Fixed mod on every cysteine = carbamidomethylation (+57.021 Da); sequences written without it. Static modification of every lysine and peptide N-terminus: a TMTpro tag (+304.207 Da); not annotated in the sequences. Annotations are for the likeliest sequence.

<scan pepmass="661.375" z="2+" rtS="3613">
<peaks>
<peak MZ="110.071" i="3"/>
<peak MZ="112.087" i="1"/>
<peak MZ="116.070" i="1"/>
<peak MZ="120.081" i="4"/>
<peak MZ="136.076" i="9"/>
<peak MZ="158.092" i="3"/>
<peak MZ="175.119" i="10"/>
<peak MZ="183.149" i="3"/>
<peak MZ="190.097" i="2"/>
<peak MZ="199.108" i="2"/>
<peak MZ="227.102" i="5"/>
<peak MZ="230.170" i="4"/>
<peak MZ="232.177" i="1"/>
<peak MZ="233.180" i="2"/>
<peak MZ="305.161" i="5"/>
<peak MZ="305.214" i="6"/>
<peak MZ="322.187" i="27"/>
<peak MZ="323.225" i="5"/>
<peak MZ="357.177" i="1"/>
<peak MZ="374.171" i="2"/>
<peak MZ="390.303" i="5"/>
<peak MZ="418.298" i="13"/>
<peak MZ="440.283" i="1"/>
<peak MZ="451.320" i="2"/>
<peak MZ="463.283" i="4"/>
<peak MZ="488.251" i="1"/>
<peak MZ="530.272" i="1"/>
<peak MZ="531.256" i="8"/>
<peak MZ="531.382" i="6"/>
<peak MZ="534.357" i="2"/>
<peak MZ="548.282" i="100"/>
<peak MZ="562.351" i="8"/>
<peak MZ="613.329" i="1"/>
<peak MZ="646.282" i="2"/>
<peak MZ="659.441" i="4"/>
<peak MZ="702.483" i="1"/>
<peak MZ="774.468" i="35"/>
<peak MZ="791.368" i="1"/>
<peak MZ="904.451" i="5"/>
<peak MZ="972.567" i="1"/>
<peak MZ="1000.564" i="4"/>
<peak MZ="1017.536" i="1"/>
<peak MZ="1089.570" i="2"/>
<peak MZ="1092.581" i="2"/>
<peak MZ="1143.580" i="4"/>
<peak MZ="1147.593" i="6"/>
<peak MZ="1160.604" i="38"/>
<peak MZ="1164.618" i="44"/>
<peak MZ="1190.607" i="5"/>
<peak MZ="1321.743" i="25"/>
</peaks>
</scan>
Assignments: 112.087 [imm R-NH3] | 120.081 [imm F] | 158.092 [y1-NH3] | 175.119 [y1] | 199.108 [int. PE-CO] | 227.102 [int. PE] | 305.161 [y2-NH3] | 305.214 [intact tag] | 322.187 [y2] | 357.177 [int. IQD] | 374.171 [int. PEF] | 390.303 [a1] | 418.298 [b1] | 530.272 [y4-H2O] | 531.256 [y4-NH3] | 531.382 [b2] | 548.282 [y4] | 646.282 [y5-NH3] | 659.441 [b3] | 774.468 [b4] | 791.368 [y6] | 904.451 [y7] | 972.567 [a6] | 1000.564 [b6] | 1321.743 [p]
First choice: IIQDPEFR (near certain)
Theoretical neutral mass: 1320.7362 Da
Explained intensity: 64%
Backbone bonds with an ion: 6 of 7
Protein match: Glycogen debranching enzyme (Agl, A6HVA9)
Neutral mass: 1320.735 Da
Stretches of unproven order: P5-E6

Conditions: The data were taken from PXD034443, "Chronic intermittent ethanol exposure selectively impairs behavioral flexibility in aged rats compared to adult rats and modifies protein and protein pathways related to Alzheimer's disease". The sample was prepared from Rattus norvegicus. Experimental condition: material: hippocampus; time: aged (70 weeks old at start); tmt mix: ethanol gavage and water gavage rats; fraction: 23. Proteins were digested with trypsin. MS instrument: Q Exactive HF.